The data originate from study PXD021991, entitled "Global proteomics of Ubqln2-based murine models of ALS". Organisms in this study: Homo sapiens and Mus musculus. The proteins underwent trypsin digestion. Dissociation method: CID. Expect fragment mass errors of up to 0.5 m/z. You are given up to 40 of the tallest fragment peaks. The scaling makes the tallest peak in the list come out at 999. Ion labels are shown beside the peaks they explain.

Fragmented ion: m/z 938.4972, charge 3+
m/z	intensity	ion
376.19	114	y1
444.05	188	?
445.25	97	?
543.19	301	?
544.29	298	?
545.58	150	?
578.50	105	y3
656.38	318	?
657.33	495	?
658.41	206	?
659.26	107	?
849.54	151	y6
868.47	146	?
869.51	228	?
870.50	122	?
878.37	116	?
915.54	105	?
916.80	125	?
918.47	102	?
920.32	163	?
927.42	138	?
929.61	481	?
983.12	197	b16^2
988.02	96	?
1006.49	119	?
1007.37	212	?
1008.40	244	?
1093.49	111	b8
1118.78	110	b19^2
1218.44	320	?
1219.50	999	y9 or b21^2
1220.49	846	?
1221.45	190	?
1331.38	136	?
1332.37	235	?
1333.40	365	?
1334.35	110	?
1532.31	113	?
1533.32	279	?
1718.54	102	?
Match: (tmt)-GQMSSFLLSTANQQEISALDSK(tmt)
Confidence: good, 90%
Modifications: a TMT 6/10/11-plex tag on the N-terminus and a TMT 6/10/11-plex tag on K22
Molecular formula: C115[13C]8H203N29[15N]2O41S
Theoretical neutral mass: 2812.4683 Da
Precursor mass error: +0.5 ppm
Explained intensity: 20%
Bonds covered: 4 of 21
Precursor neutral mass: 2812.470 Da